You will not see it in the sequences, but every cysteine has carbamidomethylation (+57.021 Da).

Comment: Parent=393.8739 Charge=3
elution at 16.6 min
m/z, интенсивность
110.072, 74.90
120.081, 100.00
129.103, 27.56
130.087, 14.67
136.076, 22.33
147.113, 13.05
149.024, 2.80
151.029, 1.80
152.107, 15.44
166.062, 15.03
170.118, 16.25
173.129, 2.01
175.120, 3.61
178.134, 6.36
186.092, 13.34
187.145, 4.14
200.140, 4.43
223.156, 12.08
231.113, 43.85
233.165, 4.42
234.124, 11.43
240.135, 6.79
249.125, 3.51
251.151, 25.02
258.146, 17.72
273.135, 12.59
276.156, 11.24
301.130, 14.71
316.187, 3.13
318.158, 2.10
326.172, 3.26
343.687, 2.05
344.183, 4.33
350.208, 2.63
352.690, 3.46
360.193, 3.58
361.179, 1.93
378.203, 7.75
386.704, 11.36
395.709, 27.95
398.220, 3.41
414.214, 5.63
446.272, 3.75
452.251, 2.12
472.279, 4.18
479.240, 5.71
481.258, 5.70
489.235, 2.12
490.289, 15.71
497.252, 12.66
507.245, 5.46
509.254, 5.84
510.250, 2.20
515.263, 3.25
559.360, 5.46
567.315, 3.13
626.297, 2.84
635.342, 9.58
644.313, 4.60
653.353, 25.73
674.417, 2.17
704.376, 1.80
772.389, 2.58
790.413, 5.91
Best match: EFLHYK(+86.04)EK
Reliability: highly likely
Mods: hydroxyisobutyrylation on K6
Precursor mass error: +2.3 ppm
Intensity explained: 70%
Bonds covered: 6 of 7
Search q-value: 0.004
Organism: Mus musculus
Measured neutral mass: 1178.600 Da
Order not fixed by the main ion series: E1-F2
Fragment assignments:
* 147.11 = y1 +K
* 276.16 = y2 +E
* 490.29 = y3 +K(+86.04)
* 653.35 = y4 +Y
* 790.41 = y5 +H
* 395.71 = y5++
* 452.25 = y6++ +L
* 129.10 = y1-H2O
* 130.09 = y1-NH3
* 258.15 = y2-H2O
* 472.28 = y3-H2O
* 635.34 = y4-H2O
* 386.70 = y5-H2O++
* 509.25 = b4-H2O
* 249.13 = a2
* 223.16 = int LH-CO
* 251.15 = int LH
* 273.14 = int HY-CO
* 301.13 = int HY
* 316.19 = int K(+86.04)E-CO
* 326.17 = int K(+86.04)E-H2O
* 344.18 = int K(+86.04)E
* 350.21 = int YK(+86.04)-CO
* 378.20 = int YK(+86.04)
* 398.22 = int FLH
* 414.21 = int LHY
* 489.24 = int YK(+86.04)E-H2O
* 507.25 = int YK(+86.04)E
* 515.26 = int HYK(+86.04)
* 110.07 = imm(H)
* 120.08 = imm(F)
* 136.08 = imm(Y)

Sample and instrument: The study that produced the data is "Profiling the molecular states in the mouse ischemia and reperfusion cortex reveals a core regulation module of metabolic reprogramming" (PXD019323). Sample from Mus musculus. The digesting enzyme was trypsin. Spectra were acquired by HCD fragmentation; the instrument was Q Exactive Plus.